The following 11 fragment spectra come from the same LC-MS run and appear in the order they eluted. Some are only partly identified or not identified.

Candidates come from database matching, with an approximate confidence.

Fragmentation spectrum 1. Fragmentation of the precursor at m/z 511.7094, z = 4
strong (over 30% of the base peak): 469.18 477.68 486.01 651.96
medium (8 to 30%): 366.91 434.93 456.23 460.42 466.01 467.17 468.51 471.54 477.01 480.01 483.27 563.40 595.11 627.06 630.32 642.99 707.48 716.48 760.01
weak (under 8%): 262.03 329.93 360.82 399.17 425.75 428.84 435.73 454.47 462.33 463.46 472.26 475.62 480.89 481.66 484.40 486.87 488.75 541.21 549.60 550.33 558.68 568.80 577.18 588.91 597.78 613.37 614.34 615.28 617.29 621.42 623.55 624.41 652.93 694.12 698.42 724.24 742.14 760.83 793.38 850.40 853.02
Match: (+27.99)-HSSWSEGEEHGYSSGHSR [very weak]; or HSS(+27.99)WSEGEEHGYSSGHSR [very weak]; or HS(+27.99)SWSEGEEHGYSSGHSR [very weak]; or HSSWS(+27.99)EGEEHGYSSGHSR [very weak]
The peaks do not settle the modification site.
Measured neutral mass: 2042.808 Da
Fragment assignments (best match): y2 at 262.03 | y3 at 399.17 | y12 3+ at 434.93 | y4 at 456.23 | b16 3+ or b5-H2O at 595.11 | y17 3+ at 627.06 | y6 at 630.32 | y12-H2O 2+ at 642.99 | y12 2+ at 651.96 | y13-H2O 2+ or b12 2+ at 707.48 | y13 2+ at 716.48 | y14 2+ at 760.01 | y7 at 793.38 | y8 at 850.40 | y15 2+ at 853.02

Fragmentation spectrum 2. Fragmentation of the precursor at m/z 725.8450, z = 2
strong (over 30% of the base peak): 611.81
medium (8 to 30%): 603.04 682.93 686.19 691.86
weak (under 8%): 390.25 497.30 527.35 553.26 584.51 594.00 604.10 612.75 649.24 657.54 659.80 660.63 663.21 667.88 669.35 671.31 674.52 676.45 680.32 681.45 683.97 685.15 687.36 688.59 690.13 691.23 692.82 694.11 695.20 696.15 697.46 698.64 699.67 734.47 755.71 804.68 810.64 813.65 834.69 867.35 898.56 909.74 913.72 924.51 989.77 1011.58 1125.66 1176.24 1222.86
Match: IDPNSGGT(+27.99)KYNEK [moderate]; or IDPNSGGTK(+27.99)YNEK [very weak]
The peaks do not settle the modification site.
Measured neutral mass: 1449.675 Da
Fragment assignments (best match): y3 at 390.25 | y4 at 553.26 | y11-H2O 2+ at 603.04 | y11 2+ at 611.81 | y12 2+ at 669.35 | y7 at 867.35 | y8 at 924.51 | y9 at 1011.58 | y10 at 1125.66

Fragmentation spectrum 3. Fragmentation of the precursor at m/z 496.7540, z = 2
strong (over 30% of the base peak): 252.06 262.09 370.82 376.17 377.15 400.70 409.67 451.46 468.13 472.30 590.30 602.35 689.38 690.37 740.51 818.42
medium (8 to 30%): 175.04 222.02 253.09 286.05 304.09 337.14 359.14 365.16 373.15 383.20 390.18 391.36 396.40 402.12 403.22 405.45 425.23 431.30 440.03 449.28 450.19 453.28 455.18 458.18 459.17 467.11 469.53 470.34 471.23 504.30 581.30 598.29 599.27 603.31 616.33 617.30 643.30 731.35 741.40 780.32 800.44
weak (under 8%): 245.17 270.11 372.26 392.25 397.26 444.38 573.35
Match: SSQ(+0.98)SLLNSR [strong]
Calculated mass: 991.4934 Da
Precursor mass error: +0.0 ppm
Matched intensity: 41%
Bond coverage: 7 of 8
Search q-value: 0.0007
Measured neutral mass: 991.493 Da
Fragment assignments: b2 or y1 at 175.04 | y2 at 262.09 | b3-H2O at 286.05 | b3 at 304.09 | y3-NH3 at 359.14 | b4-H2O at 373.15 | y3 at 376.17 | y3 isotope at 377.15 | y7 2+ at 409.67 | y8-H2O 2+ at 444.38 | y8 2+ at 453.28 | b5 at 504.30 | b6-H2O at 599.27 | y5 at 602.35 | b6 at 617.30 | y6 at 689.38 | b7 at 731.35 | y7-H2O or b8-H2O at 800.44 | y7 at 818.42

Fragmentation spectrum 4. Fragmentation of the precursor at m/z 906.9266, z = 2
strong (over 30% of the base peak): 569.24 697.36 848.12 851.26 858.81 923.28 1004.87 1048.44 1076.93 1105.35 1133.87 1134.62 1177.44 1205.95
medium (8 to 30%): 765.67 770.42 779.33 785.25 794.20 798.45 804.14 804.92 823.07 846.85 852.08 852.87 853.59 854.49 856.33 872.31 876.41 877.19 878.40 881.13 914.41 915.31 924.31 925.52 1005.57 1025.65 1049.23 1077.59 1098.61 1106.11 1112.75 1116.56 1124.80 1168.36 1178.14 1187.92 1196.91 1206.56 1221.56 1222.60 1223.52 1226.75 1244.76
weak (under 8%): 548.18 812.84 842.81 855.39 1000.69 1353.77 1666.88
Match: QMAEIQSTAGVKPSC(+47.98)SK [strong]
Calculated mass: 1811.8393 Da
Precursor mass error: -0.4 ppm
Matched intensity: 21%
Bond coverage: 7 of 16
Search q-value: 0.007
Measured neutral mass: 1811.839 Da
Fragment assignments: y5 at 569.24 | y6 at 697.36 | b7-H2O at 770.42 | y7-NH3 at 779.33 | y16 2+ at 842.81 | y8 at 853.59 | y8 isotope at 854.49 | b8-NH3 at 872.31 | b10-NH3 at 1000.69 | y10 at 1025.65 | b11-H2O at 1098.61 | y11 at 1112.75 | b11 at 1116.56 | y12-NH3 at 1223.52 | b12-H2O at 1226.75 | b12 at 1244.76 | y13 at 1353.77

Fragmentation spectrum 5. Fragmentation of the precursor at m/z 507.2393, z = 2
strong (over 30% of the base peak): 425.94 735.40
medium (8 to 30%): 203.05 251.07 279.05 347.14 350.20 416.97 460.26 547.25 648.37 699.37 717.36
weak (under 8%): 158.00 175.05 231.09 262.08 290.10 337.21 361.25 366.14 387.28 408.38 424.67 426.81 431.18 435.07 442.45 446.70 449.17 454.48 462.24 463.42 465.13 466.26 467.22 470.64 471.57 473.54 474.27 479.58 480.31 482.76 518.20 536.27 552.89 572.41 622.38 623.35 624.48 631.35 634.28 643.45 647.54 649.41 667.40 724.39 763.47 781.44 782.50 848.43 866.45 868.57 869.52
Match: YSDTSVWR [strong]
Calculated mass: 1012.4614 Da
Precursor mass error: +2.6 ppm
Matched intensity: 30%
Bond coverage: 6 of 7
Measured neutral mass: 1012.464 Da
Fragment assignments: y1-NH3 at 158.00 | y1 at 175.05 | b2 at 251.07 | b3 at 366.14 | y7-H2O 2+ at 416.97 | y7 2+ at 425.94 | b4-H2O at 449.17 | y3 at 460.26 | b4 at 467.22 | y4 at 547.25 | y5-NH3 at 631.35 | y5 at 648.37 | y5 isotope at 649.41 | y6 at 763.47

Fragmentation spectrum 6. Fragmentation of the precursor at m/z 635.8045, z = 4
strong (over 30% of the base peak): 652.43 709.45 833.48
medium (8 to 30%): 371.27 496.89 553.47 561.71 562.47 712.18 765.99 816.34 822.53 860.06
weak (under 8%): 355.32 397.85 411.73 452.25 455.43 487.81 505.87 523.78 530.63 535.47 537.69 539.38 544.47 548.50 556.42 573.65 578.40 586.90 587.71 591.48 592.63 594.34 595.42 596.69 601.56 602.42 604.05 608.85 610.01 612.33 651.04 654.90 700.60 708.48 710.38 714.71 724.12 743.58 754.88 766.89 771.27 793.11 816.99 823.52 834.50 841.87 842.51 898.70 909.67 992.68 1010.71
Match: KLEPSGPISTINPC(+47.98)PPC(+57.02)KEC(+57.02)HK [strong]
Calculated mass: 2539.1869 Da
Precursor mass error: +0.8 ppm
Matched intensity: 52%
Bond coverage: 7 of 21
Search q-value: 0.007
Measured neutral mass: 2539.189 Da
Fragment assignments: b3 at 371.27 | b10-H2O 2+ at 496.89 | b11-H2O 2+ at 553.47 | b11 2+ at 562.47 | b6-H2O at 594.34 | b6 at 612.33 | y10 2+ at 652.43 | b7 or y11 2+ at 709.45 | y12 2+ at 765.99 | y13 2+ at 816.34 | b8 at 822.53 | b8 isotope at 823.52 | y14 2+ at 860.06

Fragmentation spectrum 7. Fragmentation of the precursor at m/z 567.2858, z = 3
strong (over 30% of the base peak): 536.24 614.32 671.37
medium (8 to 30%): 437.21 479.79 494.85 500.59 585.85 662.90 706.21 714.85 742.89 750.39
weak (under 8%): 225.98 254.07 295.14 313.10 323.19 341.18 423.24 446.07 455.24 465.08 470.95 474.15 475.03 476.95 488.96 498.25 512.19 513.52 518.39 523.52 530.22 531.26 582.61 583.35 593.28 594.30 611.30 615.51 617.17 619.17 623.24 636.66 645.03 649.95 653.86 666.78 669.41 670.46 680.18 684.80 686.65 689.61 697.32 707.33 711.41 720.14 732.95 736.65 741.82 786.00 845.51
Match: no confident match
Measured neutral mass: 1698.836 Da

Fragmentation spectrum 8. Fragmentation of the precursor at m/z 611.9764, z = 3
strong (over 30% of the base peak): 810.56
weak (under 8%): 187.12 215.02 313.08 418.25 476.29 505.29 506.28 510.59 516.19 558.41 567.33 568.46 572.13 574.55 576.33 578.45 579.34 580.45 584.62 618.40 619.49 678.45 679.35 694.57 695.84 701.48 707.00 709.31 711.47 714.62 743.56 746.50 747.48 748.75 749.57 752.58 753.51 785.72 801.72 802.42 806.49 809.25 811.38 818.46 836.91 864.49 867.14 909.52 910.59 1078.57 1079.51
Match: TLNDMRQE(-18.01)YEQLIAK [weak]; or TLND(-18.01)MRQEYEQLIAK [weak]
The peaks do not settle the modification site.
Measured neutral mass: 1832.907 Da
Fragment assignments (best match): a2 at 187.12 | b2 at 215.02 | y14 3+ at 578.45 | y6 at 701.48 | y12 2+ at 753.51 | y13 2+ at 810.56 | y7 at 864.49 | y14 2+ at 867.14

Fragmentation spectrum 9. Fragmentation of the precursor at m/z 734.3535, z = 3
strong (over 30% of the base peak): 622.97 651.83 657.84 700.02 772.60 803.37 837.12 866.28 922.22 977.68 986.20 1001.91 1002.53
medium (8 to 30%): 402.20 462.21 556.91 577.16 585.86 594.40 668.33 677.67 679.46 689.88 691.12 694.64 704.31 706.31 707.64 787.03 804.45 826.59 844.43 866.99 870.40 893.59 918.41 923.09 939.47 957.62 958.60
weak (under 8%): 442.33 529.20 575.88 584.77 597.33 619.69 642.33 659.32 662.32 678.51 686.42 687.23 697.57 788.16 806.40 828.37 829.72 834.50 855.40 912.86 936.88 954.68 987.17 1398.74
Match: TEQGLEWIGRIDPEDGET(+27.99)K [moderate]
Measured neutral mass: 2200.039 Da
Fragment assignments: y7 2+ at 402.20 | y4 at 462.21 | b5 at 529.20 | y5 at 577.16 | y10 2+ at 594.40 | y11 2+ at 622.97 | b11 2+ at 642.33 | y17 3+ at 657.84 | y12 2+ at 679.46 | b12 2+ at 700.02 | y6 at 706.31 | y13 2+ at 772.60 | y7 at 803.37 | y7 isotope at 804.45 | y14 2+ at 837.12 | b7 at 844.43 | b15 2+ at 870.40 | y15 2+ at 893.59 | y8 at 918.41 | y16 2+ at 922.22 | b8-H2O at 939.47 | b17-H2O 2+ at 954.68 | b8 at 957.62 | y17 2+ at 986.20 | b12 at 1398.74

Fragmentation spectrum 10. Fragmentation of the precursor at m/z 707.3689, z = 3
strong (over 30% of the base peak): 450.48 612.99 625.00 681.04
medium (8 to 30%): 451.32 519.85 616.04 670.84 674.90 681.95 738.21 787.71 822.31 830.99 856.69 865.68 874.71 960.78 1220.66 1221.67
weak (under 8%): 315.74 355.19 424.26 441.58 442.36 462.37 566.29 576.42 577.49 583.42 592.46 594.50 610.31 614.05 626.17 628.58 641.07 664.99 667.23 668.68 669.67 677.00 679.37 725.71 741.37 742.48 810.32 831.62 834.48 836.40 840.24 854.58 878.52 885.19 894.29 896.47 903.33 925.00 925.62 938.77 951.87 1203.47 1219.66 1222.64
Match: EAATSSVLLPLDPGDRVSLR plus an aluminium ion in place of three protons (+23.958 Da), site not determined [strong]
Measured neutral mass: 2119.085 Da
Fragment assignments: b4-H2O at 355.19 | y8 2+ at 450.48 | y10 2+ at 576.42 | y11-H2O 2+ at 616.04 | y11 2+ at 625.00 | y12 2+ at 681.04 | y13 2+ at 738.21 | b8-H2O at 741.37 | b8-H2O isotope at 742.48 | y14 2+ at 787.71 | y15-H2O 2+ or y15-NH3 2+ at 822.31 | y15 2+ at 830.99 | y16-H2O 2+ at 865.68 | y16 2+ at 874.71 | y17 2+ at 925.00 | y18 2+ at 960.78

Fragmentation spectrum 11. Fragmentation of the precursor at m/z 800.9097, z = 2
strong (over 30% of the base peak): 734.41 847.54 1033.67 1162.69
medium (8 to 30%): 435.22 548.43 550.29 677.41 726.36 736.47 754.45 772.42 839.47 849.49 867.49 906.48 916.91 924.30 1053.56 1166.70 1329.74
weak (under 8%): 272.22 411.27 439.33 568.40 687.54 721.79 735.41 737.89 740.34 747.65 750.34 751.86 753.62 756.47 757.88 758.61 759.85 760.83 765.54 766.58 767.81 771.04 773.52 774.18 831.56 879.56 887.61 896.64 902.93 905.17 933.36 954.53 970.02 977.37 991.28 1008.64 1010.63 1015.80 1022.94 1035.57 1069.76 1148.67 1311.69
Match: T(-18.01)GQGLEWIGEIYPR [very weak]; or TGQGLE(-18.01)WIGEIYPR [very weak]
The peaks do not settle the modification site.
Measured neutral mass: 1599.805 Da
Fragment assignments (best match): y2 at 272.22 | a5 at 411.27 | y3 at 435.22 | b5 at 439.33 | y4 at 548.43 | b6-H2O at 550.29 | b6 at 568.40 | y5 at 677.41 | a7 at 726.36 | y6 at 734.41 | y6 isotope at 735.41 | b7-H2O at 736.47 | b7 at 754.45 | a8 at 839.47 | y7 at 847.54 | b8-H2O at 849.49 | b8 at 867.49 | b9-H2O at 906.48 | y8 at 1033.67 | b10-H2O at 1035.57 | b10 at 1053.56 | b11-H2O at 1148.67 | y9 at 1162.69 | b11 at 1166.70 | b12-H2O at 1311.69 | b12 at 1329.74

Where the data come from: Species listed for the study: Mus musculus and Rattus norvegicus. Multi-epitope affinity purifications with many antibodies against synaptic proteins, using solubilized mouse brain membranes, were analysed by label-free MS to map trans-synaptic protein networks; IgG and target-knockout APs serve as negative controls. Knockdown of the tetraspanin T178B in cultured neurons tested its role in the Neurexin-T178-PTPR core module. Experimental condition: material: brain membrane fraction; genotype: HA-CBLN1 knock-in; treatment: affinity purification with anti-HA-CBLN1; method: Orbitrap Elite, CID top10. Protease: trypsin. Fragments were measured at unit resolution, so match them within 0.5 m/z.